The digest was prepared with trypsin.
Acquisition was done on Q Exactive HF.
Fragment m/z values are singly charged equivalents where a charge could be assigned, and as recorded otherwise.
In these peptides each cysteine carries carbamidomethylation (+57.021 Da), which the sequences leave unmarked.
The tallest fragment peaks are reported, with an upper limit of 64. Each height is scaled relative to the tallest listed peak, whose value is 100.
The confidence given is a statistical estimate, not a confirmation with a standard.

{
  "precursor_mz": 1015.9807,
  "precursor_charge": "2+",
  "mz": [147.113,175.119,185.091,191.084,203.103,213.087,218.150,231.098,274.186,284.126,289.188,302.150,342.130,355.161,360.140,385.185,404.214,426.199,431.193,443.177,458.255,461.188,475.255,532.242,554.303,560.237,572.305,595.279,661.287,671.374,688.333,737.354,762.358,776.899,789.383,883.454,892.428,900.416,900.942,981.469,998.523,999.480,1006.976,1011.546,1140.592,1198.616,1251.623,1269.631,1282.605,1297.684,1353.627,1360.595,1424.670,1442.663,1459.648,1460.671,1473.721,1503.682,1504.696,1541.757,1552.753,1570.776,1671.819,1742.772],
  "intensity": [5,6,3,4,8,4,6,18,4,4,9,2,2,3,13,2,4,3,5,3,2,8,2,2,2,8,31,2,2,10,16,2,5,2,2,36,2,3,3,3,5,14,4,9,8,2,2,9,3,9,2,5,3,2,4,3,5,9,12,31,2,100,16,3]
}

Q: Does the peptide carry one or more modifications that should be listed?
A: No, there is none to report.

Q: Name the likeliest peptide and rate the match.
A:
1) TEETPGFEEKPDVPADAAK, near certain, 99%

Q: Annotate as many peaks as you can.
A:
| m/z | ion |
|---|---|
| 147.113 | y1 |
| 203.103 | a2 |
| 213.087 | b2-H2O |
| 218.150 | y2 |
| 231.098 | b2 |
| 284.126 | internal PAD |
| 289.188 | y3 |
| 302.150 | internal PGF |
| 342.130 | b3-H2O |
| 355.161 | internal PADA |
| 360.140 | b3 |
| 404.214 | y4 |
| 426.199 | internal PADAA |
| 431.193 | internal PGFE |
| 443.177 | b4-H2O |
| 461.188 | b4 |
| 475.255 | y5 |
| 560.237 | internal PGFEE |
| 572.305 | y6 |
| 671.374 | y7 |
| 688.333 | internal PGFEEK |
| 883.454 | y9 |
| 892.428 | y17-NH3^2+ |
| 900.942 | y17^2+ |
| 1006.976 | p-H2O^2+ |
| 1011.546 | y10 |
| 1140.592 | y11 |
| 1251.623 | y12-H2O |
| 1269.631 | y12 |
| 1360.595 | b12 |
| 1459.648 | b13 |
| 1473.721 | y14 |
| 1552.753 | y15-H2O |
| 1570.776 | y15 |
| 1671.819 | y16 |
| 1742.772 | b16 |

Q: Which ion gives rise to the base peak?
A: At m/z 1570.776: y15, corresponding to the last 15 residues (PGFEEKPDVPADAAK), charge 1+.

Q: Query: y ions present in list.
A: y1, y2, y3, y4, y5, y6, y7, y9, y10, y11, y12, y14, y15, y16 and y17.

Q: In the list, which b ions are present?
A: b2, b3, b4, b12, b13 and b16.